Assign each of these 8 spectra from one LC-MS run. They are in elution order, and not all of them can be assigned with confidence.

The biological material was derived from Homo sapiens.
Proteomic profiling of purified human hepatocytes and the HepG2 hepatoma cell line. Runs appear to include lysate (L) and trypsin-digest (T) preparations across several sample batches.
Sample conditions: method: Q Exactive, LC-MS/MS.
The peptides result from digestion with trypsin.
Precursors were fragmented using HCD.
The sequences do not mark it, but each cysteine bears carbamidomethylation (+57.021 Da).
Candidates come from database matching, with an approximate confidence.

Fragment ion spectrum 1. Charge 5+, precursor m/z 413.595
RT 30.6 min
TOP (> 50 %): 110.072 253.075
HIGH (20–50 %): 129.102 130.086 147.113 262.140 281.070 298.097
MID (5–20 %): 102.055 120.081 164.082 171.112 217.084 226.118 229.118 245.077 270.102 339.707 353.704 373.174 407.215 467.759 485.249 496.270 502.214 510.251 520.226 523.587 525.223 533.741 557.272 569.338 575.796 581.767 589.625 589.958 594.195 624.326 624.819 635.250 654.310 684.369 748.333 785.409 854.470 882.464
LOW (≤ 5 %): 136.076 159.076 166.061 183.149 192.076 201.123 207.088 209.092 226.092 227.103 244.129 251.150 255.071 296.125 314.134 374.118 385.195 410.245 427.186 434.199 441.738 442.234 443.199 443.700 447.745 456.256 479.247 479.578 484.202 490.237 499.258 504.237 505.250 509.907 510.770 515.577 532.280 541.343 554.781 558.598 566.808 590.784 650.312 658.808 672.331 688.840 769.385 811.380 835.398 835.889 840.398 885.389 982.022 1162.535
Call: CHPTDERVALHLDEEDK, probability 0.99
Formula: C85H134N26O32S; Calculated monoisotopic mass: 2062.9378 Da; Organism: Homo sapiens
Fragment matches: 102.055 (imm(E)), 110.072 (imm(H)), 129.102 (y1-H2O), 130.086 (y1-NH3), 147.113 (y1), 171.112 (VA internal), 201.123 (LD-CO internal), 217.084 (TD internal), 229.118 (LD internal), 244.129 (y2-H2O), 245.077 (DE internal), 251.150 (LH internal), 262.140 (y2), 270.102 (a2), 296.125 (PTD-H2O internal), 298.097 (b2), 314.134 (PTD internal), 373.174 (y3-H2O), 374.118 (DEE internal), 434.199 (y7-H2O++), 442.234 (y11+++), 443.199 (y7++), 456.256 (ERVA internal), 485.249 (y12+++), 502.214 (y4-H2O), 515.577 (b13+++), 520.226 (y4), 523.587 (y13+++), 525.223 (b9-NH3++), 533.741 (b9++), 557.272 (y14+++), 558.598 (b14+++), 575.796 (y10-H2O++), 581.767 (b10-NH3++), 589.625 (y15+++), 589.958 (y15+++ iso1), 635.250 (y5), 658.808 (b11++), 748.333 (y6), 835.398 (y14++), 885.389 (y7), 1162.535 (b10-NH3)

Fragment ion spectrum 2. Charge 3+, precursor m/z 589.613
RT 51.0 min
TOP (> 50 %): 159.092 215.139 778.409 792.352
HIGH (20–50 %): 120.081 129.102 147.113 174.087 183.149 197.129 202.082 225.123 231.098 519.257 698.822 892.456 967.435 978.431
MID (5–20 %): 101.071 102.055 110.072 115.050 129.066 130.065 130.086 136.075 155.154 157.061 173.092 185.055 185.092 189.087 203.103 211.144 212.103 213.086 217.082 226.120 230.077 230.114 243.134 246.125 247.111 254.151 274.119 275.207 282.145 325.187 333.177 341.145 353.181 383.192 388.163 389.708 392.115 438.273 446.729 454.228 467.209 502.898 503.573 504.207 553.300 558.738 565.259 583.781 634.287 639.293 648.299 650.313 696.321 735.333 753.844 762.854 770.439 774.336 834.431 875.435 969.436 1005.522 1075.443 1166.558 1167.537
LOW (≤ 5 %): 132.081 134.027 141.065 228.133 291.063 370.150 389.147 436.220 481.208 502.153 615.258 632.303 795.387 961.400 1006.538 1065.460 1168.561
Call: ELGATECIN(deam)PQDYKK, probability 0.99
Formula: C75H119N19O28S; Calculated monoisotopic mass: 1765.8193 Da
Fragment matches: 101.071 (imm(Q)), 102.055 (a1), 129.102 (y1-H2O), 130.086 (y1-NH3), 136.075 (imm(Y)), 147.113 (y1), 212.103 (GAT-H2O internal), 215.139 (a2), 225.123 (b2-H2O), 230.114 (GAT internal), 243.134 (b2), 275.207 (y2), 282.145 (b3-H2O), 341.145 (N(deam)PQ internal), 353.181 (b4-H2O), 389.147 (CIN(deam) internal), 389.708 (y6++), 438.273 (y3), 454.228 (b5-H2O), 504.207 (PQDY internal), 553.300 (y4), 583.781 (y9++), 632.303 (PQDYK internal), 639.293 (y10-H2O++), 648.299 (y10++), 698.822 (y11++), 753.844 (y13-H2O++), 762.854 (y13++), 778.409 (y6), 875.435 (y7-H2O), 1006.538 (y8), 1166.558 (y9)

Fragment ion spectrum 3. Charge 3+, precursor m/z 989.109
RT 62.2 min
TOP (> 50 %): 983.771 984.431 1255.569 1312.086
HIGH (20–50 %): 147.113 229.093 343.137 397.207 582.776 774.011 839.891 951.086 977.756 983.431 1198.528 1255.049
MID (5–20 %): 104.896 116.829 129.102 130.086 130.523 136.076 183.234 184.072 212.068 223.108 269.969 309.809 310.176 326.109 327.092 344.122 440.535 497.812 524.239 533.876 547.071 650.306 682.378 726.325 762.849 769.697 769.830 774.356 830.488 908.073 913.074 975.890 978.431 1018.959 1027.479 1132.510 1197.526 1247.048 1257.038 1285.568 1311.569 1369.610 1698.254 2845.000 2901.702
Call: NNNIDMEVERPSN(deam)SEAHETDTAISYK, probability 0.90
Formula: C121H189N35O50S; Calculated monoisotopic mass: 2964.3043 Da; Organism: Homo sapiens
Fragment matches: 129.102 (y1-H2O), 130.086 (y1-NH3), 136.076 (imm(Y)), 147.113 (y1), 212.068 (b2-NH3), 229.093 (b2), 310.176 (y2), 326.109 (b3-NH3), 343.137 (b3), 397.207 (y3), 582.776 (y10++), 682.378 (y6), 726.325 (y13++), 913.074 (y24+++), 951.086 (y25+++), 983.431 (parent-NH3+++), 983.771 (parent-NH3+++ iso1), 1027.479 (y9), 1132.510 (y20++), 1197.526 (b10-H2O), 1198.528 (b10-NH3), 1247.048 (y22-NH3++), 1255.569 (y22++), 1312.086 (y23++)

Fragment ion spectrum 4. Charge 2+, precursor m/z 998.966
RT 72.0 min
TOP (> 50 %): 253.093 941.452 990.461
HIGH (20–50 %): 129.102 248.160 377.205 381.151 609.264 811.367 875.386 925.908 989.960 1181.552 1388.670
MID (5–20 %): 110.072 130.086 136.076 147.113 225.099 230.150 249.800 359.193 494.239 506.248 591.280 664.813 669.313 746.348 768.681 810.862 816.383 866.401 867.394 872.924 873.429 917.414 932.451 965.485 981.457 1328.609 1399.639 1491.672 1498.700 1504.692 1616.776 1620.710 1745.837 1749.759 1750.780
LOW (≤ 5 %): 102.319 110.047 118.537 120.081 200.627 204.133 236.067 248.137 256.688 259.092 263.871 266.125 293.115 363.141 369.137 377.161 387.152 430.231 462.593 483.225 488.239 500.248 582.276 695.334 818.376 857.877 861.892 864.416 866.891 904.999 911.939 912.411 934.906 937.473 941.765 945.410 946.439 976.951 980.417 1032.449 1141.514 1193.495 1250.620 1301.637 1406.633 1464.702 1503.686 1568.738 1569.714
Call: DHQLDTRVSEFYEETK, probability 0.99
Formula: C86H129N23O32; Calculated monoisotopic mass: 1995.9174 Da; Organism: Homo sapiens
Fragment matches: 110.072 (imm(H)), 120.081 (imm(F)), 129.102 (y1-H2O), 130.086 (y1-NH3), 136.076 (imm(Y)), 147.113 (y1), 225.099 (a2), 230.150 (y2-H2O), 248.160 (y2), 253.093 (b2), 259.092 (EE internal), 266.125 (HQ internal), 293.115 (YE internal), 359.193 (y3-H2O), 363.141 (b3-H2O), 377.205 (y3), 381.151 (b3), 488.239 (y4-H2O), 494.239 (b4), 506.248 (y4), 582.276 (b10-H2O++), 591.280 (b10++), 609.264 (b5), 664.813 (b11++), 669.313 (y5), 746.348 (b12++), 810.862 (b13++), 811.367 (b13++ iso1), 816.383 (y6), 864.416 (y14-NH3++), 866.401 (b7), 866.891 (b14-NH3++), 867.394 (b14-NH3++ iso1), 872.924 (y14++), 873.429 (y14++ iso1), 875.386 (b14++), 917.414 (b15-NH3++), 925.908 (b15++), 932.451 (y15-H2O++), 941.452 (y15++), 945.410 (y7), 965.485 (b8), 989.960 (parent-H2O++), 990.461 (parent-NH3++), 1032.449 (y8), 1181.552 (b10), 1328.609 (b11), 1388.670 (y11), 1491.672 (b12), 1503.686 (y12), 1616.776 (y13), 1620.710 (b13), 1749.759 (b14)

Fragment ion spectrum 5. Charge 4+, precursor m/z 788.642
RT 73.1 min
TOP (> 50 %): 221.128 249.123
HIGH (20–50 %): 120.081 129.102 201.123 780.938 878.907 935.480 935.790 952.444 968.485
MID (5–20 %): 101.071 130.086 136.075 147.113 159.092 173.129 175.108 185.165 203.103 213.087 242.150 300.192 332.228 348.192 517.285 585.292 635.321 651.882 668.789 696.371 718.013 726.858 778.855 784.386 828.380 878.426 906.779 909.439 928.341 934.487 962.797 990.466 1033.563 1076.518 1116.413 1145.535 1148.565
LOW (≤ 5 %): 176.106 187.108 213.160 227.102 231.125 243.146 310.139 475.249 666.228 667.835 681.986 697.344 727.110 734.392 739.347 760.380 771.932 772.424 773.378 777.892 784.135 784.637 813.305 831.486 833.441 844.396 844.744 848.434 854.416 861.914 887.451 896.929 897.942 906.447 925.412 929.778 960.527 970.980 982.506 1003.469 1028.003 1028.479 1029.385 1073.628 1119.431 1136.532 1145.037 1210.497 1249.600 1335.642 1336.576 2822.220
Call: TFVSSVNKHPDFATTGQWDVTTERDGKK, probability 0.99
Formula: C138H211N39O46; Calculated monoisotopic mass: 3150.5370 Da; Organism: Homo sapiens
Fragment matches: 101.071 (imm(Q)), 120.081 (imm(F)), 129.102 (y1-H2O), 130.086 (y1-NH3), 147.113 (y1), 159.092 (imm(W)), 221.128 (a2), 249.123 (b2), 332.228 (y3), 348.192 (b3), 517.285 (y9++), 667.835 (y11++), 718.013 (y19+++), 760.380 (y13++), 784.135 (parent-H2O++++), 784.386 (parent-NH3++++), 784.637 (parent-NH3++++ iso1), 833.441 (y7), 896.929 (y16++), 906.447 (y24+++), 909.439 (b17++), 934.487 (y8), 968.485 (y26+++), 982.506 (b9-H2O), 1028.003 (y18++), 1033.563 (y9), 1076.518 (y19++), 1136.532 (y20-NH3++), 1145.037 (y20++), 1145.535 (y20++ iso1)

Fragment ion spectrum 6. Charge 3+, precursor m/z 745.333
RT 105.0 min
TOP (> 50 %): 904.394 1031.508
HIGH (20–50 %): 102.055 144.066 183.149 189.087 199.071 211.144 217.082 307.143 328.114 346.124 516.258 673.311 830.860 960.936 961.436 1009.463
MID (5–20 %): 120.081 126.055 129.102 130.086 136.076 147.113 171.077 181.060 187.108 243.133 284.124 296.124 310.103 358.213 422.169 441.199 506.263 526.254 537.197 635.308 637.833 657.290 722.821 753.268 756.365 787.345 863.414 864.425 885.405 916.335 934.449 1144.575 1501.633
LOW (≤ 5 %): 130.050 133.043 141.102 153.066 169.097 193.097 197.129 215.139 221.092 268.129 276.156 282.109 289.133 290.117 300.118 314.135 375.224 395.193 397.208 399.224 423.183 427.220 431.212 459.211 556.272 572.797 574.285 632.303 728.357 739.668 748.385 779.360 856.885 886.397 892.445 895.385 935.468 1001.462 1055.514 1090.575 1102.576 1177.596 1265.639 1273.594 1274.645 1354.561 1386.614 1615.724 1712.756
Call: DTPLFSEARTSLYSEDDCK, probability 0.99
Formula: C94H144N24O37S; Calculated monoisotopic mass: 2232.9845 Da; Organism: Homo sapiens
Fragment matches: 102.055 (imm(E)), 120.081 (imm(F)), 129.102 (y1-H2O), 130.086 (y1-NH3), 133.043 (imm(C(cam))), 136.076 (imm(Y)), 147.113 (y1), 189.087 (a2), 199.071 (b2-H2O), 217.082 (b2), 289.133 (y2-H2O), 290.117 (y2-NH3), 296.124 (b3-H2O), 307.143 (y2), 314.135 (b3), 358.213 (PLF internal), 399.224 (a4), 422.169 (y3), 427.220 (b4), 537.197 (y4), 556.272 (b5-H2O), 574.285 (b5), 673.311 (y17+++), 722.821 (y12++), 753.268 (y6), 787.345 (y13++), 830.860 (y14++), 895.385 (y15-H2O++), 904.394 (y15++), 916.335 (y7), 960.936 (y16++), 961.436 (y16++ iso1), 1009.463 (y17++)

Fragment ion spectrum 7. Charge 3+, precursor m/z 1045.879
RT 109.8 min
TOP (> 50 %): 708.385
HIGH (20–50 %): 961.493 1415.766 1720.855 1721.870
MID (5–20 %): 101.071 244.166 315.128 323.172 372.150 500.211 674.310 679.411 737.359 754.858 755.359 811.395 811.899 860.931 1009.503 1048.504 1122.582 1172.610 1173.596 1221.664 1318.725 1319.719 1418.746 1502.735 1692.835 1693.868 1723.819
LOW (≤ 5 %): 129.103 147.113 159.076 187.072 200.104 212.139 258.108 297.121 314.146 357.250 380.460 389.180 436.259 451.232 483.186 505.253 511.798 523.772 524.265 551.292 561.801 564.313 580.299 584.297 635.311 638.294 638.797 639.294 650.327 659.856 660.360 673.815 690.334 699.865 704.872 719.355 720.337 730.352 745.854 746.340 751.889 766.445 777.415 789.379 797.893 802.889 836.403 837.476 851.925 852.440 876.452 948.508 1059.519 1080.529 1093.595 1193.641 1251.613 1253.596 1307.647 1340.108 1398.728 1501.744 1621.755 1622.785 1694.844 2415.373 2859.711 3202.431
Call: DAQGQPGLERAQQELVPPQQQASPPQLPK, probability 0.99
Formula: C135H219N41O45; Calculated monoisotopic mass: 3134.6109 Da; Organism: Homo sapiens
Fragment matches: 101.071 (imm(Q)), 129.103 (y1-H2O), 147.113 (y1), 159.076 (a2), 187.072 (b2), 200.104 (AQ internal), 244.166 (y2), 258.108 (QE internal), 297.121 (b3-H2O), 314.146 (QGQ internal), 315.128 (b3), 323.172 (PPQ internal), 357.250 (y3), 372.150 (b4), 451.232 (PPQQ internal), 483.186 (b5-NH3), 500.211 (b5), 650.327 (PPQQQA internal), 659.856 (y12++), 660.360 (y12++ iso1), 679.411 (y6), 690.334 (b13++), 699.865 (y13-NH3++), 708.385 (y13++), 745.854 (b14-H2O++), 746.340 (b14-NH3++), 754.858 (b14++), 755.359 (b14++ iso1), 766.445 (y7), 802.889 (b15-NH3++), 811.395 (b15++), 811.899 (b15++ iso1), 837.476 (y8), 851.925 (b16-H2O++), 860.931 (b16++), 948.508 (y9-NH3), 1093.595 (y10), 1221.664 (y11), 1251.613 (b12), 1318.725 (y12), 1319.719 (y12 iso1), 1398.728 (y13-NH3), 1415.766 (y13), 1720.855 (b16), 1721.870 (b16 iso1)

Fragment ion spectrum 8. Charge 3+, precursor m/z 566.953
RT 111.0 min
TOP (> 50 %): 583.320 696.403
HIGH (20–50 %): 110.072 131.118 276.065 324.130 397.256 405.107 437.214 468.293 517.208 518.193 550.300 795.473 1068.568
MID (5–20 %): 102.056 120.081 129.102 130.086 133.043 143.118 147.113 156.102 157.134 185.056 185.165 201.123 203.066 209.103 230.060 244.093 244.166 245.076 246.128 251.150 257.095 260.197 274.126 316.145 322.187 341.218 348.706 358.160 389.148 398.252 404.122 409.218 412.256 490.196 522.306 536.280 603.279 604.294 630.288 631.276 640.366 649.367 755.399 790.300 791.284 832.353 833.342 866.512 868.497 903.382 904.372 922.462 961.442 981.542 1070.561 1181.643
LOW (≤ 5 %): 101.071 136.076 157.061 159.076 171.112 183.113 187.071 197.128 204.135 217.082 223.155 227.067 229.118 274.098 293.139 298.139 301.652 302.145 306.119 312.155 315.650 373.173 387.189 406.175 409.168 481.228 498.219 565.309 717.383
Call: ICDQISDAVLDAHLK picked at isotope +1, probability 0.55 or ICDQ(deam)ISDAVLDAHLK, probability 0.35
Organism: Homo sapiens
Fragment matches (top candidate): 101.071 (imm(Q)), 110.072 (imm(H)), 129.102 (y1-H2O), 130.086 (y1-NH3), 133.043 (imm(C(cam))), 143.118 (AV-CO internal), 147.113 (y1), 159.076 (DA-CO internal), 171.112 (AV internal), 183.113 (IS-H2O internal), 185.056 (SD-H2O internal), 187.071 (DA internal), 201.123 (IS internal), 203.066 (SD internal), 209.103 (AH internal), 223.155 (HL-CO internal), 229.118 (LD internal), 244.093 (DQ internal), 246.128 (a2), 251.150 (HL internal), 260.197 (y2), 274.126 (b2), 276.065 (CD internal), 322.187 (AHL internal), 324.130 (DAH internal), 348.706 (y6++), 373.173 (SDAV internal), 387.189 (ISDA internal), 389.148 (b3), 397.256 (y3), 404.122 (CDQ internal), 437.214 (LDAH internal), 468.293 (y4), 517.208 (b4), 565.309 (y5-H2O), 583.320 (y5), 630.288 (b5), 696.403 (y6), 795.473 (y7), 832.353 (b7), 866.512 (y8), 903.382 (b8), 981.542 (y9), 1068.568 (y10), 1181.643 (y11)